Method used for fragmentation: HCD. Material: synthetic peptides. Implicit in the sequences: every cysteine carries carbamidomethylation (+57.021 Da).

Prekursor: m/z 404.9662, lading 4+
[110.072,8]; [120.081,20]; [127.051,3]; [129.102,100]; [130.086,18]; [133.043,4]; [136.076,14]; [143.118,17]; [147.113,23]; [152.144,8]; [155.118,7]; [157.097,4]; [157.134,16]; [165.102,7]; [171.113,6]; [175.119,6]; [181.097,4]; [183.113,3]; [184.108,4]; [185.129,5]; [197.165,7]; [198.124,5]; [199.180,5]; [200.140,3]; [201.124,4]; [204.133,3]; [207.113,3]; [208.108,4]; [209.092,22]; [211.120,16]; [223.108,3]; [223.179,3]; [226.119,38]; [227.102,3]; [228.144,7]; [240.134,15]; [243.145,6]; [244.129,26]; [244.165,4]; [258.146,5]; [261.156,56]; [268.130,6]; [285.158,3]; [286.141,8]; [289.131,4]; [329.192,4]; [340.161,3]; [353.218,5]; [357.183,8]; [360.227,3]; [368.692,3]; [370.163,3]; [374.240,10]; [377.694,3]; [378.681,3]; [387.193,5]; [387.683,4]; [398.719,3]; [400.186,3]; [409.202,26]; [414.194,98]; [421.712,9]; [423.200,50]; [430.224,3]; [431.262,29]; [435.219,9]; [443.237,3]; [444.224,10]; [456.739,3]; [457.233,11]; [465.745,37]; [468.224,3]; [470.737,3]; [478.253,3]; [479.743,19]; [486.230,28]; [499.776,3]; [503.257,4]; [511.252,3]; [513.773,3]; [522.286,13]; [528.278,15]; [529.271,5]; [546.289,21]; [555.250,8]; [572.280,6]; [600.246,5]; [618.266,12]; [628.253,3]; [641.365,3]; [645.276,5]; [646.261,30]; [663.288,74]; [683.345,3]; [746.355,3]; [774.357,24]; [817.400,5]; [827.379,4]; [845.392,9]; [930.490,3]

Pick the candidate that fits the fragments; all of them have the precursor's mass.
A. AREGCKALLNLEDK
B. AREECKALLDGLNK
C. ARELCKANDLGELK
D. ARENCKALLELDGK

B, namely AREECKALLDGLNK.

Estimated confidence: very high
Peaks accounted for:
mz,ion
129.102,y1-H2O
414.194,b7-H2O++
261.156,y2
423.200,b7++
646.261,b5
431.262,y4
486.230,b4
244.129,y2-NH3
774.357,b6
147.113,y1
546.289,y5
479.743,b8++
130.086,y1-NH3
143.118,internal GL-CO
211.120,b2-NH3
157.134,internal AL-CO
528.278,y5-H2O
618.266,a5
374.240,y3
845.392,b7
286.141,internal LDG
228.144,b2
243.145,y2-H2O
171.113,internal GL
185.129,internal AL
817.400,a7
827.379,b7-H2O
133.043,imm(C(cam))
387.683,b6++
289.131,internal CK
329.192,a3
200.140,internal KA
285.158,internal GLN
468.224,b4-H2O
628.253,b5-H2O
470.737,b8-H2O++
340.161,b3-NH3
400.186,internal DGLN
641.365,y6-H2O